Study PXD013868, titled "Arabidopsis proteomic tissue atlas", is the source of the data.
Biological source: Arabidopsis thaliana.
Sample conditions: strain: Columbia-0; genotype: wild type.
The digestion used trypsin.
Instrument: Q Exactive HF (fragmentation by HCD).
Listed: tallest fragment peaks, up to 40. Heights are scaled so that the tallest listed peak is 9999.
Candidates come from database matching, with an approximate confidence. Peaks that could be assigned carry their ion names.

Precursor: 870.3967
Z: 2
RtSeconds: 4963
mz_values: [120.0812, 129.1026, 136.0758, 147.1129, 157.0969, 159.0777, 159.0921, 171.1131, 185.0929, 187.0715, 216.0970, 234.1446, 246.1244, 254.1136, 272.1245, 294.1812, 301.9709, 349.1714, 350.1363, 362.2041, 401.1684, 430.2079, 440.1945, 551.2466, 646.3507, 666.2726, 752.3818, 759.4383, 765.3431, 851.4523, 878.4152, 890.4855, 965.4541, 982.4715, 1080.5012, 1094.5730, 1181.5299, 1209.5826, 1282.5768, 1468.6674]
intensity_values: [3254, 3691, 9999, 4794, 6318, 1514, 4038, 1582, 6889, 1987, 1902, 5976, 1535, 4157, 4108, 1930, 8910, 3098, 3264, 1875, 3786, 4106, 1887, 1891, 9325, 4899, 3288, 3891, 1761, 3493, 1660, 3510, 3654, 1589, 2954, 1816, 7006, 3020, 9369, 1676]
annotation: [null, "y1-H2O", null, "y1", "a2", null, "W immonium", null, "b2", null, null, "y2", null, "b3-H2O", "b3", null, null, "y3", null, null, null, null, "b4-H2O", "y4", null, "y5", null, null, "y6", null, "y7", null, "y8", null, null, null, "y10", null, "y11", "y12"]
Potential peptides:
  SPSWTTDSLVDW[+15.9949]DSK, 90%
Theoretical neutral mass: 1738.7686 Da
Bonds covered: 12 of 14
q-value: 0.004
Protein: Beta-D-glucopyranosyl abscisate beta-glucosidase (BGLU18, Q9SE50)
Organism: Arabidopsis thaliana
Residues the ladder does not order: S1-P2, T6-D7